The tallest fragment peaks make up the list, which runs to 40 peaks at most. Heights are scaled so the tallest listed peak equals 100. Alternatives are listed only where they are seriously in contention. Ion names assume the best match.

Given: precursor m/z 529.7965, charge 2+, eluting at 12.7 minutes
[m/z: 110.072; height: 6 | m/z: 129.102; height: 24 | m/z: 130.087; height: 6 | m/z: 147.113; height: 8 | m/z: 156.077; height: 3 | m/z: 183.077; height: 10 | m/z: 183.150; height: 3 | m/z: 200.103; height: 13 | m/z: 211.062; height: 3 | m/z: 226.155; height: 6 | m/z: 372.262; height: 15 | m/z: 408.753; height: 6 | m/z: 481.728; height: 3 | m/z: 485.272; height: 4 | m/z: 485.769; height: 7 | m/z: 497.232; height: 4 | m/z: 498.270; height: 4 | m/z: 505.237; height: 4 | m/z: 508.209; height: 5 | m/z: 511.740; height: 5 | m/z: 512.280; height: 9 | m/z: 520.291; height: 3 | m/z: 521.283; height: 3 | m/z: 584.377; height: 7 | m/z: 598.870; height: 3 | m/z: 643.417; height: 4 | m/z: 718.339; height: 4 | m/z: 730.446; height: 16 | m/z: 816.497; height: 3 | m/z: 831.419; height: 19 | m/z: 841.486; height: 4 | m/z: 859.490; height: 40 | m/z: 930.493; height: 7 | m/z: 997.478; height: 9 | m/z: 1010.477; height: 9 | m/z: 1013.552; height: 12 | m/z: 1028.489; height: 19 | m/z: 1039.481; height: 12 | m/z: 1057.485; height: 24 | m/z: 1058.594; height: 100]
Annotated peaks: y1-H2O at 129.102, y1-NH3 at 130.087, y1 at 147.113, precursor-NH3++ at 521.283, y6 at 718.339, y7 at 831.419, y8 at 930.493
Peptide call: KVLEENAQK, probability 90%
Elemental formula: C45H79N13O16; Calculated monoisotopic mass: 1057.5768 Da; Precursor mass error: +1.6 ppm; Share of listed intensity explained: 16%; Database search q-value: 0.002; Source protein: Vam6/Vps39-like protein (VPS39, Q96JC1); Precursor neutral mass: 1057.578 Da; Residues the ladder does not order: E4-Q8
Likely interfering peptide: AQESGTIPKK, 2+, precursor 529.80. Ions: b2 at 200.103, y3 at 372.262, y6 at 643.417, y7 at 730.446, y8 at 859.490

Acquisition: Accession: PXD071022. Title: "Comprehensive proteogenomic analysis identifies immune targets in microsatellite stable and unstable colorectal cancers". Sample source (organism): Homo sapiens. A protease was not used on the sample before the peptides were measured. Spectra were acquired on Orbitrap Ascend.